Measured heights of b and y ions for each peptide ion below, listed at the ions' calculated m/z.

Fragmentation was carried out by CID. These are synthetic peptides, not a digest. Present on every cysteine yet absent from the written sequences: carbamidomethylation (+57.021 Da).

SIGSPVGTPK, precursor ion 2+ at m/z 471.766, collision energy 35
mz 147.113 intens 4 <y1>
mz 201.123 intens 30 <b2>
mz 244.166 intens 5 <y2>
mz 258.145 intens 3 <b3>
mz 345.177 intens 16 <b4>
mz 371.708 intens 9 <y8^2>
mz 402.235 intens 2 <y4>
mz 428.250 intens 3 <y9^2>
mz 442.230 intens 2 <b5>
mz 501.303 intens 2 <y5>
mz 541.298 intens 3 <b6>
mz 598.356 intens 27 <y6>
mz 685.388 intens 3 <y7>
mz 699.367 intens 4 <b8>
mz 742.409 intens 100 <y8>
mz 796.420 intens 8 <b9>

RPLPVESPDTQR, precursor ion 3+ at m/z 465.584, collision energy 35
mz 232.653 intens 22 <b4^2>
mz 254.161 intens 22 <b2>
mz 282.187 intens 8 <b5^2>
mz 308.656 intens 100 <y5^2>
mz 346.708 intens 29 <b6^2>
mz 352.172 intens 90 <y6^2>
mz 367.245 intens 25 <b3>
mz 390.224 intens 61 <b7^2>
mz 404.225 intens 7 <y3>
mz 416.693 intens 17 <y7^2>
mz 438.751 intens 12 <b8^2>
mz 496.264 intens 5 <b9^2>
mz 514.754 intens 3 <y9^2>
mz 519.252 intens 10 <y4>
mz 546.788 intens 2 <b10^2>
mz 563.366 intens 36 <b5>
mz 571.296 intens 15 <y10^2>
mz 610.817 intens 3 <b11^2>
mz 616.305 intens 68 <y5>
mz 692.409 intens 39 <b6>
mz 703.337 intens 34 <y6>
mz 779.441 intens 32 <b7>
mz 832.380 intens 8 <y7>

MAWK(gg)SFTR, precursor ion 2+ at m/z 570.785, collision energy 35
mz 175.119 intens 6 <y1>
mz 203.085 intens 3 <b2>
mz 276.167 intens 7 <y2>
mz 359.671 intens 2 <b5^2>
mz 376.706 intens 2 <y5^2>
mz 389.164 intens 8 <b3>
mz 423.235 intens 10 <y3>
mz 469.746 intens 100 <y6^2>
mz 483.729 intens 1 <b7^2>
mz 505.264 intens 21 <y7^2>
mz 510.267 intens 39 <y4>
mz 631.302 intens 20 <b4>
mz 718.334 intens 3 <b5>
mz 752.405 intens 24 <y5>
mz 865.403 intens 4 <b6>
mz 938.484 intens 14 <y6>
mz 966.450 intens 6 <b7>
mz 1009.521 intens 4 <y7>

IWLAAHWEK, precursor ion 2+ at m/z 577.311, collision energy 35
mz 276.155 intens 1 <y2>
mz 300.171 intens 39 <b2>
mz 371.188 intens 3 <y6^2>
mz 413.255 intens 11 <b3>
mz 427.730 intens 7 <y7^2>
mz 462.235 intens 11 <y3>
mz 484.292 intens 4 <b4>
mz 520.769 intens 29 <y8^2>
mz 555.329 intens 3 <b5>
mz 599.294 intens 12 <y4>
mz 670.331 intens 19 <y5>
mz 692.388 intens 7 <b6>
mz 741.368 intens 49 <y6>
mz 854.452 intens 100 <y7>
mz 878.467 intens 4 <b7>
mz 1007.510 intens 10 <b8>
mz 1040.531 intens 4 <y8>

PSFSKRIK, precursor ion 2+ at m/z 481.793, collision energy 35
mz 185.092 intens 6 <b2>
mz 332.160 intens 3 <b3>
mz 389.750 intens 100 <y6^2>
mz 408.740 intens 9 <b7^2>
mz 416.298 intens 12 <y3>
mz 419.193 intens 4 <b4>
mz 433.266 intens 17 <y7^2>
mz 544.393 intens 5 <y4>
mz 631.425 intens 15 <y5>
mz 703.389 intens 5 <b6>
mz 778.493 intens 9 <y6>
mz 816.473 intens 4 <b7>
mz 865.525 intens 5 <y7>

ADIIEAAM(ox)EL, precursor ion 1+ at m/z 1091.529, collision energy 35
mz 408.180 intens 2 <y3>
mz 479.217 intens 3 <y4>
mz 542.282 intens 2 <b5>
mz 550.254 intens 7 <y5>
mz 613.319 intens 11 <b6>
mz 679.297 intens 13 <y6>
mz 684.356 intens 22 <b7>
mz 792.381 intens 5 <y7>
mz 831.392 intens 41 <b8>
mz 905.465 intens 3 <y8>
mz 960.434 intens 100 <b9>
mz 1020.492 intens 1 <y9>

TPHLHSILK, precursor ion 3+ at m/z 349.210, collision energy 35
mz 147.113 intens 7 <y1>
mz 187.144 intens 3 <y3^2>
mz 199.108 intens 51 <b2>
mz 230.660 intens 3 <y4^2>
mz 260.197 intens 4 <y2>
mz 293.658 intens 10 <b5^2>
mz 299.190 intens 3 <y5^2>
mz 336.167 intens 6 <b3>
mz 337.174 intens 59 <b6^2>
mz 355.732 intens 7 <y6^2>
mz 373.281 intens 1 <y3>
mz 393.716 intens 4 <b7^2>
mz 424.261 intens 100 <y7^2>
mz 449.251 intens 3 <b4>
mz 450.259 intens 14 <b8^2>
mz 460.313 intens 17 <y4>
mz 472.787 intens 23 <y8^2>
mz 597.372 intens 4 <y5>
mz 710.456 intens 1 <y6>

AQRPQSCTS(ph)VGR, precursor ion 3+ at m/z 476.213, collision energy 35
mz 166.108 intens 3 <y3^2>
mz 175.119 intens 8 <y1>
mz 200.103 intens 16 <b2>
mz 227.132 intens 2 <b4^2>
mz 232.140 intens 9 <y2>
mz 249.607 intens 1 <y4^2>
mz 291.161 intens 6 <b5^2>
mz 300.131 intens 8 <y5^2>
mz 331.209 intens 11 <y3>
mz 334.677 intens 11 <b6^2>
mz 356.204 intens 17 <b3>
mz 380.146 intens 7 <y6^2>
mz 414.693 intens 32 <b7^2>
mz 423.662 intens 22 <y7^2>
mz 453.257 intens 17 <b4>
mz 465.217 intens 22 <b8^2>
mz 487.692 intens 6 <y8^2>
mz 498.207 intens 9 <y4>
mz 536.218 intens 30 <y9^2>
mz 548.716 intens 6 <b9^2>
mz 581.315 intens 15 <b5>
mz 598.250 intens 8 <b10^2>
mz 599.255 intens 19 <y5>
mz 614.269 intens 100 <y10^2>
mz 626.761 intens 6 <b11^2>
mz 668.347 intens 8 <b6>
mz 678.298 intens 3 <y11^2>
mz 759.286 intens 2 <y6>
mz 828.378 intens 3 <b7>
mz 846.318 intens 6 <y7>

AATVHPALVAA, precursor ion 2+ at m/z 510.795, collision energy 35
mz 161.092 intens 11 <y2>
mz 260.160 intens 5 <y3>
mz 343.198 intens 1 <b4>
mz 381.219 intens 1 <b8^2>
mz 389.235 intens 1 <y8^2>
mz 430.753 intens 28 <b9^2>
mz 439.758 intens 5 <y9^2>
mz 444.282 intens 2 <y5>
mz 466.272 intens 100 <b10^2>
mz 475.277 intens 5 <y10^2>
mz 480.257 intens 5 <b5>
mz 541.334 intens 4 <y6>
mz 648.346 intens 2 <b7>
mz 678.393 intens 3 <y7>
mz 761.430 intens 16 <b8>
mz 777.462 intens 2 <y8>
mz 860.499 intens 73 <b9>
mz 878.509 intens 4 <y9>
mz 931.536 intens 6 <b10>

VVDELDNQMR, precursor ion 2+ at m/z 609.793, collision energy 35
mz 175.119 intens 2 <y1>
mz 199.144 intens 11 <b2>
mz 306.159 intens 16 <y2>
mz 314.171 intens 9 <b3>
mz 434.218 intens 8 <y3>
mz 443.214 intens 14 <b4>
mz 510.724 intens 12 <y8^2>
mz 548.261 intens 21 <y4>
mz 556.298 intens 24 <b5>
mz 560.259 intens 8 <y9^2>
mz 663.288 intens 69 <y5>
mz 671.325 intens 12 <b6>
mz 776.372 intens 38 <y6>
mz 785.368 intens 4 <b7>
mz 905.415 intens 18 <y7>
mz 913.426 intens 10 <b8>
mz 1020.441 intens 100 <y8>
mz 1044.467 intens 10 <b9>
mz 1119.510 intens 2 <y9>

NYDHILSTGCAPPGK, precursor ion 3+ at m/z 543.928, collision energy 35
mz 301.187 intens 12 <y3>
mz 315.157 intens 12 <y6^2>
mz 343.668 intens 25 <y7^2>
mz 378.687 intens 19 <b6^2>
mz 394.192 intens 31 <y8^2>
mz 398.240 intens 100 <y4>
mz 422.203 intens 6 <b7^2>
mz 437.708 intens 38 <y9^2>
mz 469.277 intens 44 <y5>
mz 472.727 intens 12 <b8^2>
mz 494.250 intens 12 <y10^2>
mz 501.238 intens 25 <b9^2>
mz 530.199 intens 19 <b4>
mz 581.253 intens 19 <b10^2>
mz 616.772 intens 62 <b11^2>
mz 619.322 intens 6 <y12^2>
mz 629.308 intens 50 <y6>
mz 643.283 intens 12 <b5>
mz 665.298 intens 6 <b12^2>
mz 676.835 intens 38 <y13^2>
mz 686.329 intens 44 <y7>
mz 713.825 intens 12 <b13^2>
mz 742.335 intens 12 <b14^2>
mz 756.367 intens 38 <b6>
mz 758.367 intens 12 <y14^2>
mz 787.377 intens 12 <y8>
mz 843.400 intens 19 <b7>
mz 874.409 intens 19 <y9>
mz 944.447 intens 6 <b8>

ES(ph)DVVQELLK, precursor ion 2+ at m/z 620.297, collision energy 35
mz 260.197 intens 27 <y2>
mz 297.048 intens 9 <b2>
mz 315.695 intens 1 <y5^2>
mz 365.229 intens 1 <y6^2>
mz 373.281 intens 14 <y3>
mz 412.075 intens 4 <b3>
mz 414.763 intens 8 <y7^2>
mz 472.277 intens 9 <y8^2>
mz 502.324 intens 62 <y4>
mz 511.144 intens 20 <b4>
mz 555.776 intens 38 <y9^2>
mz 610.212 intens 2 <b5>
mz 630.382 intens 85 <y5>
mz 729.451 intens 100 <y6>
mz 738.271 intens 6 <b6>
mz 828.519 intens 9 <y7>
mz 867.313 intens 3 <b7>
mz 943.546 intens 6 <y8>
mz 980.397 intens 5 <b8>
mz 1093.481 intens 7 <b9>
mz 1110.544 intens 5 <y9>

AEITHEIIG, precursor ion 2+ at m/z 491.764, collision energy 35
mz 189.123 intens 18 <y2>
mz 201.087 intens 3 <b2>
mz 314.171 intens 1 <b3>
mz 391.724 intens 2 <y7^2>
mz 397.706 intens 17 <b7^2>
mz 431.250 intens 3 <y4>
mz 454.248 intens 100 <b8^2>
mz 552.278 intens 1 <b5>
mz 669.357 intens 2 <y6>
mz 681.320 intens 2 <b6>
mz 782.441 intens 5 <y7>
mz 794.404 intens 88 <b7>
mz 907.488 intens 1 <b8>